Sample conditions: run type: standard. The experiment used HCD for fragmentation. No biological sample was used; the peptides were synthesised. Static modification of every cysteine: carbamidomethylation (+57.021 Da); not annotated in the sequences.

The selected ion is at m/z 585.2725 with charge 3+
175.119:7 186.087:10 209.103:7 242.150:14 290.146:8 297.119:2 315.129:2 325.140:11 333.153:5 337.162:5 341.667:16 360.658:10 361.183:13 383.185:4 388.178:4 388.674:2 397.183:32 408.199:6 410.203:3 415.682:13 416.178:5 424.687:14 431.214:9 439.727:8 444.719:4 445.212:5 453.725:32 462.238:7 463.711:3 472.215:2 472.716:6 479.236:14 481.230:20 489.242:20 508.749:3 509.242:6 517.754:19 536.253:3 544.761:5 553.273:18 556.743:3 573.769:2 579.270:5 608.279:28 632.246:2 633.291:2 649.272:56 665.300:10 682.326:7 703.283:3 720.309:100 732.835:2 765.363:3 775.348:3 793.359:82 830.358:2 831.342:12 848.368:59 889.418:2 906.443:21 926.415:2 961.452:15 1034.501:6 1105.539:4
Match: AHQAAEGQLQACQADR
Reliability: firm, 99%
Modifications: only the fixed ones; Mass error: -0.3 ppm; Bond coverage: 14 of 15; Precursor neutral mass: 1752.796 Da; Order not fixed by the main ion series: A1-H2
Fragment matches:
| m/z | ion |
|---|---|
| 175.119 | y1 |
| 186.087 | internal-GQ |
| 209.103 | b2 |
| 242.150 | internal-QL |
| 290.146 | y2 |
| 297.119 | internal-EGQ-H2O |
| 315.129 | internal-EGQ |
| 325.140 | y5(2+) |
| 333.153 | b7(2+) |
| 337.162 | b3 |
| 360.658 | y6(2+) |
| 361.183 | y3 |
| 388.178 | b8-H2O(2+) |
| 397.183 | b8(2+) |
| 408.199 | b4 |
| 415.682 | y7-H2O(2+) |
| 416.178 | y7-NH3(2+) |
| 424.687 | y7(2+) |
| 444.719 | b9-H2O(2+) |
| 445.212 | b9-NH3(2+) |
| 453.725 | b9(2+) |
| 472.215 | y4-NH3 |
| 472.716 | y8-NH3(2+) |
| 479.236 | b5 |
| 481.230 | y8(2+) |
| 489.242 | y4 |
| 508.749 | b10-H2O(2+) |
| 509.242 | b10-NH3(2+) |
| 517.754 | b10(2+) |
| 536.253 | y9-H2O(2+) |
| 544.761 | b11-NH3(2+) |
| 553.273 | b11(2+) |
| 573.769 | y10(2+) |
| 579.270 | precursor-H2O(3+) |
| 608.279 | b6 |
| 632.246 | y5-NH3 |
| 633.291 | b12(2+) |
| 649.272 | y5 |
| 665.300 | b7 |
| 703.283 | y6-NH3 |
| 720.309 | y6 |
| 732.835 | b14(2+) |
| 765.363 | a8 |
| 775.348 | b8-H2O |
| 793.359 | b8 |
| 830.358 | y7-H2O |
| 831.342 | y7-NH3 |
| 848.368 | y7 |
| 889.418 | b9-NH3 |
| 906.443 | b9 |
| 961.452 | y8 |
| 1034.501 | b10 |
| 1105.539 | b11 |